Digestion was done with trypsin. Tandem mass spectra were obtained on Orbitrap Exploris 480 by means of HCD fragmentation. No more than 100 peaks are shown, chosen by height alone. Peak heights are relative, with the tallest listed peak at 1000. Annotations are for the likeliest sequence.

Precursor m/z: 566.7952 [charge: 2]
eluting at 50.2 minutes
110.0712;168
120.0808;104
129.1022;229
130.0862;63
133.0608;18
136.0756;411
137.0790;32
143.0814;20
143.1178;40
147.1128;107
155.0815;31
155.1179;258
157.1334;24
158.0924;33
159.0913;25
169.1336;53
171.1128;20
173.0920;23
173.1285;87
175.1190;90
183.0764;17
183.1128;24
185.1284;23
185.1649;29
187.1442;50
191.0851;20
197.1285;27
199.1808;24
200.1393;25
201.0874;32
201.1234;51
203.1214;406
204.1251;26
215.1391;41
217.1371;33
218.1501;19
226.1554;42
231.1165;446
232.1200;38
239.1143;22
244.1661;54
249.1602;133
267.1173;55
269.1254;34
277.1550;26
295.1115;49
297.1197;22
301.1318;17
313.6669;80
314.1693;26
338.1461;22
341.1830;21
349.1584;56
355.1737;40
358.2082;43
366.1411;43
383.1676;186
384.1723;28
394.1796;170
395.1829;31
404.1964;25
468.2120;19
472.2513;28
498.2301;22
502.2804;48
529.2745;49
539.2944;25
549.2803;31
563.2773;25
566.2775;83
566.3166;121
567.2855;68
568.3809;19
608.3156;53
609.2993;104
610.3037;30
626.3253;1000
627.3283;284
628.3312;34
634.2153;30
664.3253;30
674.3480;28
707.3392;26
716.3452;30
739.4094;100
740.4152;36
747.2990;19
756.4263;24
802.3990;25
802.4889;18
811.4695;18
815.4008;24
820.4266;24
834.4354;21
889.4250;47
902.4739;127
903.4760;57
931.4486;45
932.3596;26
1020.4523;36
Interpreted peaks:
* 147.1128 = y1
* 244.1661 = y2
* 358.2082 = y3
* 472.2513 = y4
* 529.2745 = y5
* 626.3253 = y6
* 313.6669 = y6²⁺
* 739.4094 = y7
* 902.4739 = y8
* 231.1165 = b2
* 394.1796 = b3
* 889.4250 = b8
* 129.1022 = y1-H2O
* 130.0862 = y1-NH3
* 226.1554 = y2-H2O
* 341.1830 = y3-NH3
* 609.2993 = y6-NH3
* 203.1214 = a2
* 155.0815 = internal PG
* 249.1602 = internal YI-CO
* 267.1173 = internal MY-CO
* 269.1254 = internal PGN
* 277.1550 = internal YI
* 295.1115 = internal MY
* 383.1676 = internal PGNN
* 136.0756 = Imm-Y
* 137.0790 = Imm-Y+i
* 204.1251 = a2+i
* 232.1200 = b2+i
* 314.1693 = y6²⁺+i
* 384.1723 = internal PGNN+i
* 395.1829 = b3+i
* 610.3037 = y6-NH3+i
* 627.3283 = y6+i
* 628.3312 = y6+2i
* 740.4152 = y7+i
* 903.4760 = y8+i
Hits:
  VMYIPGNNPK, 99%
Chemical formula: C51H81N13O14S
Calculated monoisotopic mass: 1131.5747 Da
Precursor mass error: +1.0 ppm
Matched intensity: 65%
Bond coverage: 8 of 9
Measured neutral mass: 1131.576 Da